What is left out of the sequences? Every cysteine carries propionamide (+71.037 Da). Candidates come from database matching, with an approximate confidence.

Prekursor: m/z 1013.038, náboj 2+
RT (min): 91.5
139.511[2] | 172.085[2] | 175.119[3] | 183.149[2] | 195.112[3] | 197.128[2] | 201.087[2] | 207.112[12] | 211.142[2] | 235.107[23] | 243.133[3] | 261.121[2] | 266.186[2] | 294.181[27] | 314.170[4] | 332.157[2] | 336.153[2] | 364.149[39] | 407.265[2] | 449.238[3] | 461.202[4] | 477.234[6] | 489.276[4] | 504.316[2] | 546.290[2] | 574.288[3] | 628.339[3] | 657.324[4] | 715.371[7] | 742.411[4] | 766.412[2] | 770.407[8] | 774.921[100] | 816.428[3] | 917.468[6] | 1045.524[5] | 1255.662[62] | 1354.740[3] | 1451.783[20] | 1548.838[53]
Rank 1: no confident match
Neutral mass: 2024.061 Da

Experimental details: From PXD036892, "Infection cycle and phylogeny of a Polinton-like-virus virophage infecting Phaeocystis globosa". The sample: method: Q Exactive HF. Enzyme used for proteolysis: trypsin. Fragmentation type: HCD.